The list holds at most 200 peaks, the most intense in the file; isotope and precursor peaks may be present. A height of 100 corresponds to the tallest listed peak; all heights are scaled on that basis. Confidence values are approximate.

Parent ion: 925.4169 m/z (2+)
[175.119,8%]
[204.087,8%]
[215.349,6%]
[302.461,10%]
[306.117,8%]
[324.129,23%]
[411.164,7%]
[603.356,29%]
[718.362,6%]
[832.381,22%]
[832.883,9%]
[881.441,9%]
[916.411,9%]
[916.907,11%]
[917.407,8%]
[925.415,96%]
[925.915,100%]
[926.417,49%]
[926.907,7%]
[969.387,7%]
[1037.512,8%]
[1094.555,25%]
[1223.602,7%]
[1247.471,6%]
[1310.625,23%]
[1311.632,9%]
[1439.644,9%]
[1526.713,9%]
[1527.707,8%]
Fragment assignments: y(1)+ +R at 175.119, y(5)+ at 603.356, y(7)+ +YD at 881.441, y(10)+ +GGV at 1094.555, y(11)+ +E at 1223.602, y(12)+ +S at 1310.625, y(13)+ +E at 1439.644, y(14)+ +S at 1526.713, y(15)++ +H at 832.381, b(3)+ +GEH at 324.129, b(4)+ +S at 411.164, b(10)+ at 969.387, b(12)+ +YD at 1247.471, b(3)-H2O+ at 306.117, precursor-H2O++ at 916.411, precursor++ at 925.415, y(15)++ isotope at 832.883, precursor-H2O++ isotope at 916.907, precursor-H2O++ 2nd isotope at 917.407, precursor++ isotope at 925.915, precursor++ 2nd isotope at 926.417, y(12)+ isotope at 1311.632, y(14)+ isotope at 1527.707
Possible sequences:
1. GEHSESEGGVYDVSNKR 0.99
Calculated mass: 1848.8238 Da
Share of listed intensity explained: 92%
Bond coverage: 9 of 16

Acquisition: The sample originates from Nasonia vitripennis. Enzyme: trypsin. MS instrument: Q Exactive HF.